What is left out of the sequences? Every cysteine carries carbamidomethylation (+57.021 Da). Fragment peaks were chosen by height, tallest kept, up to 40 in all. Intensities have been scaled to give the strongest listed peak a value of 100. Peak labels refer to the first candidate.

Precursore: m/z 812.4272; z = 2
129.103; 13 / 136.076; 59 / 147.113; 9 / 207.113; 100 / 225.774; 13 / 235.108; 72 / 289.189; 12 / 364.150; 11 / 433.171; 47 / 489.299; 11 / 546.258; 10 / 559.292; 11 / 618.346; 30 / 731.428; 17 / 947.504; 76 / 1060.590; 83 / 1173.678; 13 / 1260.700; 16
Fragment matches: y1 +K 147.113 | y3 +AA 289.189 | y5 +SL 489.299 | y6 +E 618.346 | y7 +I 731.428 | y9 +SE 947.504 | y10 +L 1060.590 | y11 +I 1173.678 | y12 +S 1260.700 | b2 +AY 235.108 | b3 +E 364.150 | y1-H2O 129.103 | b4-H2O 433.171 | b5-H2O 546.258 | a2 207.113 | immonium Y 136.076
Peptide call: AYESILSEIESLAAK
Match confidence: 0.99
Also possible: -
Chemical formula: C72H118N16O26 | Explained intensity: 96% | Bond coverage: 10 of 14 | From protein: Xaa-Pro aminopeptidase P (LOC101268433, A0A3Q7EN07) | Residues: 329-343 | Species: Solanum lycopersicum | Observed mass: 1622.840 Da | Residues whose order the peaks leave open: A1-Y2, S7-E8, S11-L12

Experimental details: Sample species: Solanum lycopersicum. Conditions of this sample: strain: Micro-Tom; material: stamens from 10 mm floral buds. Protease used: trypsin. Run on Q Exactive.